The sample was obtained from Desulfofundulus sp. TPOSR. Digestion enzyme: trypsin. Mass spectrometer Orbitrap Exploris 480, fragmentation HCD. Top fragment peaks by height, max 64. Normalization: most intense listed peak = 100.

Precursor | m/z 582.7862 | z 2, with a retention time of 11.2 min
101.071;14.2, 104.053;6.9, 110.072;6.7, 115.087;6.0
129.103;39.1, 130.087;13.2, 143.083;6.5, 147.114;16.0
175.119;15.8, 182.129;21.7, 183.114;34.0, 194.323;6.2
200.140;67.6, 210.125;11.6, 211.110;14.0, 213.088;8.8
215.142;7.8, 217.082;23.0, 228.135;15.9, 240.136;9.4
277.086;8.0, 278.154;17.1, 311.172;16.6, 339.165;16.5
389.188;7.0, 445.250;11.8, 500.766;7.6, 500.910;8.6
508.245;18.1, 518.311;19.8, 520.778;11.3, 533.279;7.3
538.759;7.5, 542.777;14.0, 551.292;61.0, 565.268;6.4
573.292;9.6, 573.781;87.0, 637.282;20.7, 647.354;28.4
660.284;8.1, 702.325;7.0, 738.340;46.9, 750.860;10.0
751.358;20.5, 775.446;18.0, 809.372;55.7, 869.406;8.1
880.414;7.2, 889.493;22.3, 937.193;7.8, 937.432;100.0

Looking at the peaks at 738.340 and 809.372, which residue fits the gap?
They sit 71.032 apart, and that matches alanine (A) (residue mass 71.037).

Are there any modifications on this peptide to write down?
No modifications to list.

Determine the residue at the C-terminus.
It is lysine (K).

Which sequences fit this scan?
QVGAATETEMK (prob. 0.99)

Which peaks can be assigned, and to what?
147.11 is y1 +K, 278.15 is y2 +M, 508.25 is y4 +TE, 637.28 is y5 +E, 738.34 is y6 +T, 809.37 is y7 +A, 880.41 is y8 +A, 937.43 is y9 +G, 228.14 is b2 +QV, 129.10 is y1-H2O, 130.09 is y1-NH3, 389.19 is y3-H2O, 210.13 is b2-H2O, 211.11 is b2-NH3, 339.17 is b4-NH3, 869.41 is b9-H2O, 101.07 is a1, 200.14 is a2, 573.78 is prec-H2O(2+), 115.09 is int(AA-CO), 143.08 is int(AA), 104.05 is imm. M

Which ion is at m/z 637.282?
m/z: 637.282 | Ion: y5 | Description: the last 5 residues (ETEMK), charge 1+

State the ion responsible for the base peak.
m/z 937.432 is y9: the last 9 residues (GAATETEMK), charge 1+.

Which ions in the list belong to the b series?
b2.